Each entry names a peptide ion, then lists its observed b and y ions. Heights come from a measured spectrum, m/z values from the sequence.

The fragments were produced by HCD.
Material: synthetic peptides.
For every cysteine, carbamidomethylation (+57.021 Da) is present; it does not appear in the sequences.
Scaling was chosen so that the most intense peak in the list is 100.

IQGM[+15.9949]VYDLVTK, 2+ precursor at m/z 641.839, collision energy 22
    147.113 / 2 <y1+>
    242.150 / 49 <b2+>
    248.160 / 9 <y2+>
    299.171 / 4 <b3+>
    347.229 / 3 <y3+>
    446.207 / 5 <b4+>
    460.313 / 4 <y4+>
    492.757 / 1 <y8++>
    521.268 / 2 <y9++>
    545.275 / 5 <b5+>
    575.340 / 5 <y5+>
    585.297 / 29 <y10++>
    708.339 / 1 <b6+>
    738.403 / 14 <y6+>
    823.365 / 2 <b7+>
    837.472 / 9 <y7+>
    936.450 / 2 <b8+>
    984.507 / 5 <y8+>
    1035.518 / 3 <b9+>
    1041.529 / 100 <y9+>
    1136.566 / 1 <b10+>
    1169.587 / 2 <y10+>

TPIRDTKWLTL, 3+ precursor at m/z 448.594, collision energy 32
    132.102 / 100 <y1+>
    199.108 / 14 <b2+>
    233.150 / 61 <y2+>
    499.775 / 31 <b8++>
    556.317 / 46 <b9++>
    573.338 / 27 <y9++>
    583.320 / 17 <b5+>
    606.840 / 12 <b10++>
    621.864 / 96 <y10++>
    812.462 / 26 <b7+>

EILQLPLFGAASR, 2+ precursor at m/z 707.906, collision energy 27
    175.119 / 1 <y1+>
    243.134 / 13 <b2+>
    262.151 / 1 <y2+>
    333.188 / 1 <y3+>
    356.218 / 6 <b3+>
    404.225 / 1 <y4+>
    409.730 / 4 <y8++>
    461.247 / 5 <y5+>
    466.272 / 12 <y9++>
    484.277 / 14 <b4+>
    530.301 / 1 <y10++>
    586.843 / 3 <y11++>
    597.361 / 10 <b5+>
    608.315 / 4 <y6+>
    694.413 / 1 <b6+>
    721.399 / 2 <y7+>
    818.452 / 100 <y8+>
    931.536 / 22 <y9+>
    954.566 / 1 <b8+>
    1059.595 / 15 <y10+>
    1172.679 / 7 <y11+>

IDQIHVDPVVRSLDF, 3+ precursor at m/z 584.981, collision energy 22
    166.086 / 97 <y1+>
    229.118 / 24 <b2+>
    281.113 / 19 <y2+>
    304.164 / 1 <b5++>
    353.698 / 3 <b6++>
    357.177 / 7 <b3+>
    368.703 / 1 <y6++>
    411.211 / 41 <b7++>
    459.738 / 19 <b8++>
    466.764 / 36 <y8++>
    470.261 / 3 <b4+>
    481.229 / 2 <y4+>
    509.272 / 14 <b9++>
    524.277 / 3 <y9++>
    558.806 / 3 <b10++>
    573.811 / 1 <y10++>
    607.320 / 4 <b5+>
    636.857 / 7 <b11++>
    637.330 / 11 <y5+>
    642.341 / 11 <y11++>
    680.373 / 8 <b12++>
    698.883 / 13 <y12++>
    706.388 / 3 <b6+>
    736.399 / 46 <y6+>
    736.915 / 29 <b13++>
    762.912 / 41 <y13++>
    794.428 / 85 <b14++>
    820.426 / 100 <y14++>
    821.415 / 40 <b7+>
    835.467 / 4 <y7+>
    918.468 / 7 <b8+>
    932.520 / 21 <y8+>
    1017.536 / 4 <b9+>
    1047.547 / 3 <y9+>

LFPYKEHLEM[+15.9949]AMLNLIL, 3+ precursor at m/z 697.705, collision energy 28
    132.102 / 13 <y1+>
    245.186 / 30 <y2+>
    261.160 / 34 <b2+>
    358.213 / 2 <b3+>
    652.821 / 3 <b10++>
    688.339 / 27 <b11++>
    753.860 / 33 <b12++>
    810.402 / 29 <b13++>
    867.423 / 100 <b14++>
    915.472 / 7 <b7+>
    923.965 / 43 <b15++>
    1028.556 / 4 <b8+>
    1157.599 / 2 <b9+>

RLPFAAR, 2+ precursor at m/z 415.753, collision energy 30
    175.119 / 88 <y1+>
    246.156 / 2 <y2+>
    270.192 / 15 <b2+>
    281.161 / 15 <y5++>
    317.193 / 6 <y3+>
    337.703 / 2 <y6++>
    367.245 / 27 <b3+>
    464.262 / 8 <y4+>
    514.314 / 23 <b4+>
    561.314 / 100 <y5+>
    585.351 / 45 <b5+>
    656.388 / 32 <b6+>
    674.398 / 45 <y6+>

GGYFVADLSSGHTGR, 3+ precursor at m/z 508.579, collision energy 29
    115.050 / 3 <b2+>
    175.119 / 3 <y1+>
    232.140 / 7 <y2+>
    235.627 / 1 <y4++>
    264.138 / 2 <y5++>
    278.114 / 53 <b3+>
    307.654 / 6 <y6++>
    333.188 / 10 <y3+>
    351.170 / 17 <y7++>
    407.712 / 29 <y8++>
    425.182 / 12 <b4+>
    465.225 / 32 <y9++>
    470.247 / 6 <y4+>
    500.744 / 100 <y10++>
    524.250 / 3 <b5+>
    527.268 / 14 <y5+>
    550.278 / 66 <y11++>
    595.287 / 1 <b6+>
    614.300 / 20 <y6+>
    623.812 / 28 <y12++>
    701.333 / 34 <y7+>
    705.344 / 2 <y13++>
    814.417 / 9 <y8+>
    929.444 / 11 <y9+>
    1000.481 / 16 <y10+>
    1099.549 / 1 <y11+>

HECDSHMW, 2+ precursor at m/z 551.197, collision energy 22
    205.097 / 9 <y1+>
    267.109 / 16 <b2+>
    336.138 / 31 <y2+>
    383.632 / 60 <b6++>
    449.153 / 100 <b7++>
    473.197 / 2 <y3+>
    542.166 / 26 <b4+>
    560.229 / 18 <y4+>
    629.198 / 3 <b5+>
    766.257 / 36 <b6+>
    835.286 / 14 <y6+>
    897.298 / 8 <b7+>
    964.329 / 12 <y7+>

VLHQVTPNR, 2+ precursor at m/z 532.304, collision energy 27
    175.119 / 1 <y1+>
    213.160 / 3 <b2+>
    350.219 / 17 <b3+>
    386.215 / 6 <y3+>
    426.228 / 100 <y7++>
    478.277 / 8 <b4+>
    482.770 / 13 <y8++>
    487.262 / 12 <y4+>
    577.346 / 6 <b5+>
    586.331 / 17 <y5+>
    678.393 / 3 <b6+>
    714.389 / 29 <y6+>
    851.448 / 10 <y7+>

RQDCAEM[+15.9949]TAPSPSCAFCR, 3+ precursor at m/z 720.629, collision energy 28
    175.119 / 7 <y1+>
    380.656 / 4 <b6++>
    449.189 / 15 <y7++>
    454.173 / 14 <b7++>
    492.705 / 4 <y8++>
    504.697 / 11 <b8++>
    541.231 / 21 <y9++>
    631.262 / 14 <b5+>
    760.304 / 21 <b6+>
    800.318 / 5 <y6+>
    897.371 / 21 <y7+>
    907.340 / 6 <b7+>
    984.403 / 8 <y8+>
    1008.387 / 3 <b8+>
    1079.424 / 22 <b9+>
    1081.455 / 100 <y9+>

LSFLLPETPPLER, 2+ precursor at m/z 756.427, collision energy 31
    175.119 / 2 <y1+>
    201.123 / 2 <b2+>
    304.162 / 1 <y2+>
    348.192 / 28 <b3+>
    356.703 / 1 <y6++>
    461.276 / 20 <b4+>
    469.751 / 6 <y8++>
    514.298 / 1 <y4+>
    526.293 / 2 <y9++>
    574.360 / 3 <b5+>
    611.351 / 9 <y5+>
    712.399 / 6 <y6+>
    841.441 / 2 <y7+>
    938.494 / 100 <y8+>
    1051.578 / 10 <y9+>
    1164.662 / 2 <y10+>
    1311.731 / 1 <y11+>

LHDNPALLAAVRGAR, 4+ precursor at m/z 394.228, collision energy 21
    175.119 / 1 <y1+>
    240.614 / 1 <b4++>
    251.150 / 1 <b2+>
    271.840 / 2 <y8+++>
    279.677 / 1 <y5++>
    289.140 / 6 <b5++>
    303.178 / 1 <y3+>
    309.535 / 2 <y9+++>
    315.196 / 3 <y6++>
    324.659 / 5 <b6++>
    350.714 / 21 <y7++>
    365.565 / 2 <y11+++>
    366.177 / 1 <b3+>
    381.201 / 1 <b7++>
    407.256 / 42 <y8++>
    437.743 / 1 <b8++>
    463.798 / 100 <y9++>
    480.220 / 42 <b4+>
    499.317 / 4 <y10++>
    547.843 / 1 <y11++>
    577.273 / 1 <b5+>
    648.310 / 9 <b6+>
    700.421 / 1 <y7+>
    761.394 / 4 <b7+>

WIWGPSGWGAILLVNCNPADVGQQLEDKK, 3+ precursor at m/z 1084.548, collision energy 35
    147.113 / 54 <y1+>
    275.208 / 54 <y2+>
    300.171 / 86 <b2+>
    390.235 / 25 <y3+>
    486.250 / 15 <b3+>
    519.277 / 22 <y4+>
    543.271 / 71 <b4+>
    632.361 / 30 <y5+>
    664.346 / 21 <y12++>
    727.356 / 16 <b6+>
    760.420 / 13 <y6+>
    888.479 / 11 <y7+>
    945.500 / 100 <y8+>
    1044.568 / 73 <y9+>
    1098.516 / 17 <b10+>
    1159.595 / 19 <y10+>
    1211.600 / 14 <b11+>
    1230.632 / 14 <y11+>
    1327.685 / 52 <y12+>
    1715.802 / 13 <y15+>

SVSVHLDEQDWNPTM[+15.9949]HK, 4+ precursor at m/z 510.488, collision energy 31
    147.113 / 13 <y1+>
    187.108 / 40 <b2+>
    284.172 / 11 <y2+>
    315.157 / 38 <y5++>
    372.179 / 8 <y6++>
    431.207 / 7 <y3+>
    465.219 / 10 <y7++>
    510.267 / 60 <b5+>
    532.255 / 10 <y4+>
    555.757 / 6 <b10++>
    556.247 / 18 <y13+++>
    589.270 / 4 <y14+++>
    618.281 / 19 <y15+++>
    629.308 / 100 <y5+>
    708.796 / 3 <y11++>
    743.350 / 21 <y6+>
    765.338 / 5 <y12++>
    833.868 / 4 <y13++>
    929.430 / 4 <y7+>
    1110.506 / 11 <b10+>